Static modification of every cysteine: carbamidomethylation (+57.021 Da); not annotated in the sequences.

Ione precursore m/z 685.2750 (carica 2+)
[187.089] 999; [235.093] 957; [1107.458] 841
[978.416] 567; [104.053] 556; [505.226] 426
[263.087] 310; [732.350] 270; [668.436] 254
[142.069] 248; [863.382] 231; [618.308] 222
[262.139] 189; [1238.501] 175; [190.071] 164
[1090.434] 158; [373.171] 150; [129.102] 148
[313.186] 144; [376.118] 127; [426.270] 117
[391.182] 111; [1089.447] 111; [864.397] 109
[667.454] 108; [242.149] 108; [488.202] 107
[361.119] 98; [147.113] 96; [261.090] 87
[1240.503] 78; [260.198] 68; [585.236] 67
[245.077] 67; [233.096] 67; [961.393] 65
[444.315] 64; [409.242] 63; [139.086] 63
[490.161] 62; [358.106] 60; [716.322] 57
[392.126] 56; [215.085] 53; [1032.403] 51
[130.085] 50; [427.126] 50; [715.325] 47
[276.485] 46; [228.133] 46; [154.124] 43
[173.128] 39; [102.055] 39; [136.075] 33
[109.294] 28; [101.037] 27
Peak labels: 147.113 [y1 +K] | 262.139 [y2 +D] | 391.182 [y3 +E] | 505.226 [y4 +N] | 618.308 [y5 +L] | 732.350 [y6 +N] | 863.382 [y7 +M] | 978.416 [y8 +D] | 1107.458 [y9 +E] | 1238.501 [y10 +M] | 263.087 [b2 +MM] | 392.126 [b3 +E] | 129.102 [y1-H2O] | 130.085 [y1-NH3] | 373.171 [y3-H2O] | 488.202 [y4-NH3] | 715.325 [y6-NH3] | 961.393 [y8-NH3] | 1089.447 [y9-H2O] | 1090.434 [y9-NH3] | 245.077 [b2-H2O] | 235.093 [a2] | 228.133 [int. NL] | 233.096 [int. ME-CO] | 261.090 [int. ME] | 358.106 [int. MED-H2O] | 361.119 [int. DMN] | 376.118 [int. MED] | 490.161 [int. EDMN] | 102.055 [E immonium] | 104.053 [M immonium]
Peptide: MMEDMNLNEDK
Estimated confidence: 99%
Modifications: none | Chemical formula: C53H88N14O22S3 | Bond coverage: 10 of 10 | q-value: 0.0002

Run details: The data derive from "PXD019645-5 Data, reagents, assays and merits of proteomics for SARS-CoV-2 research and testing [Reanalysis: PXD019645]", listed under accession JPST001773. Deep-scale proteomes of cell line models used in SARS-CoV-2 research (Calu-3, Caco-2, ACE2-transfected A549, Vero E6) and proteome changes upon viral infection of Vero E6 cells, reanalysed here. The protein sample was treated with trypsin for digestion. Instrument of acquisition: Orbitrap Fusion Lumos.